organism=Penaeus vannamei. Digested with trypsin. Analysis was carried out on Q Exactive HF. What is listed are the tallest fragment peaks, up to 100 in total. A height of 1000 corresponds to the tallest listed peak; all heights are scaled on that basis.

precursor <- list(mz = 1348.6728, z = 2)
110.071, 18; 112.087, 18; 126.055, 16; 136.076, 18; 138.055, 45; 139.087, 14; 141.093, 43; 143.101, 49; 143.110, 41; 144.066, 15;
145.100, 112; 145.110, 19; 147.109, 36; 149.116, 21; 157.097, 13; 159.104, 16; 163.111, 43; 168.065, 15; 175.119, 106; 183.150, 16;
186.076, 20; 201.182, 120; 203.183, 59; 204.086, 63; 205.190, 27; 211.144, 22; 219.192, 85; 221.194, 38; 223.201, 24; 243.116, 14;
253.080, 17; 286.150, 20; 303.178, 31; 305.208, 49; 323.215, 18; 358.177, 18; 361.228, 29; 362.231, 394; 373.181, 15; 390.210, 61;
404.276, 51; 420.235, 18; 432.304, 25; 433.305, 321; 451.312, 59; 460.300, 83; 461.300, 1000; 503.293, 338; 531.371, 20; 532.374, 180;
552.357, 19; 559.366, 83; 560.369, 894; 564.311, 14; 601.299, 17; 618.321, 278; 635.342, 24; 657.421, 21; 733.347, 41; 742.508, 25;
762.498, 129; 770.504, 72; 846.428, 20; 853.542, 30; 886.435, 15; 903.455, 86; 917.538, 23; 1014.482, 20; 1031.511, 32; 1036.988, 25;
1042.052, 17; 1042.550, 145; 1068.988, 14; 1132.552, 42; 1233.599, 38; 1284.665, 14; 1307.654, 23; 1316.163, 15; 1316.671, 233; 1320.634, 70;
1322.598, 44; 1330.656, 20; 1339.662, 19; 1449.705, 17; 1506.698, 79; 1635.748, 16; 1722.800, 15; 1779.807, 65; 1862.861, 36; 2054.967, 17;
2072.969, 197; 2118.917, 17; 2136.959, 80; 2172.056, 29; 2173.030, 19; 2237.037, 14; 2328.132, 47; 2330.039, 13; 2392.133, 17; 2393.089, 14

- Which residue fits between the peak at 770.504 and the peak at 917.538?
  Gap: 147.034 | Match: methionine (M) with oxidation | Residue mass: 147.035

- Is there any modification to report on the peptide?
  Yes. Modification list: an iTRAQ 8-plex tag on the N-terminus and oxidation on M6.

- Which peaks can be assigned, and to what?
  461.300 b2, 560.369 b3, 362.231 b1, 503.293 y4, 433.305 a2, 618.321 y5, 1316.671 prec-64^2, 2072.969 y20-64, 532.374 a3, 175.119 y1, 903.455 y8, 2136.959 y20, 1506.698 y14, 770.504 b5, 1320.634 y12, 1779.807 y17, 390.210 y3, 1132.552 y10, 733.347 y6, 1233.599 y11, 1031.511 y9, 303.178 y2, 853.542 b6-64, 742.508 a5, 1036.988 y20-64^2, 917.538 b6, 211.144 int(PL), 657.421 b4, 846.428 y7, 286.150 y2-17, 1014.482 y9-17, 1339.662 prec-18^2, 112.087 R-17 immonium, 358.177 int(PLM(+15.99)), 601.299 y5-17, 1449.705 y13, 1635.748 y15, 183.150 int(PL-28), 1722.800 y16, 373.181 y3-17, 886.435 y8-17, 1068.988 y20^2

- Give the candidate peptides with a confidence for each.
  (+304.21)-GVVPLM(+15.99)GSEGESTTQGLDDLSQR
Confidence: secure, 99%
Other contenders: -

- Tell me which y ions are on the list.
  y1, y2, y3, y4, y5, y6, y7, y8, y9, y10, y11, y12, y13, y14, y15, y16, y17 and y20.

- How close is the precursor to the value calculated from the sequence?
  The calculated m/z is 1348.6711, so the error is +1.2 ppm.